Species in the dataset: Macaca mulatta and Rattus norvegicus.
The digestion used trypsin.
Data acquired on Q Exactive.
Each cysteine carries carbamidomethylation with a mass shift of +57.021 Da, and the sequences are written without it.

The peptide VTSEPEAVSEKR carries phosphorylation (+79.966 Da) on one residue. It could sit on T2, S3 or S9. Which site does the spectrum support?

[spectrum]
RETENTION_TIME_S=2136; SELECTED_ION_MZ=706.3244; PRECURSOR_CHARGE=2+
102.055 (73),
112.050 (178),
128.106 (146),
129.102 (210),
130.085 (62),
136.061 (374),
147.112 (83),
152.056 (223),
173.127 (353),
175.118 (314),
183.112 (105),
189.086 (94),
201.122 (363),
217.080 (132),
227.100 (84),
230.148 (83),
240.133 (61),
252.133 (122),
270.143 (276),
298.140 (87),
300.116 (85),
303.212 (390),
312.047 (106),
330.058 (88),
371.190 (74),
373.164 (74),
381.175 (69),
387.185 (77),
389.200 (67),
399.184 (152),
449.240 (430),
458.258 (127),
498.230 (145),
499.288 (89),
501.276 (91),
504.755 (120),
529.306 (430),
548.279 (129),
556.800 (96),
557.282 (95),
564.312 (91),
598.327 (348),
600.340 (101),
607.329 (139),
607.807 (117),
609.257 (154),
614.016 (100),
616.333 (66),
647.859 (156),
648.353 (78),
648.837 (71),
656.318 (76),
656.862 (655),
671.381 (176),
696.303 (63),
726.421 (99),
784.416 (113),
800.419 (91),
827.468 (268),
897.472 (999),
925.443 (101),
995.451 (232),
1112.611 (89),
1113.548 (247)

y8(2+) at 498.230 and y8 at 995.451: consistent with S9, not with S3. Localization to S9 is in line with b2 at 201.122, y8(2+) at 498.230 and y8 at 995.451; localization to T2 is not. The site turns out to be S9: VTSEPEAVS(+79.97)EKR.

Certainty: 0.99
Assignments: 175.118: y1 | 303.212: y2 | 995.451: y8 | 498.230: y8(2+) | 201.122: b2 | 501.276: y4-H3PO4 | 600.340: y5-H3PO4 | 671.381: y6-H3PO4 | 800.419: y7-H3PO4 | 897.472: y8-H3PO4 | 449.240: y8-H3PO4(2+) | 1113.548: y10-H3PO4 | 557.282: y10-H3PO4(2+) | 607.807: y11-H3PO4(2+) | 183.112: b2-H2O | 270.143: b3-H2O | 399.184: b4-H2O | 173.127: a2 | 189.086: int. TS | 217.080: int. SE | 227.100: int. EP | 298.140: int. PEA | 102.055: imm(E)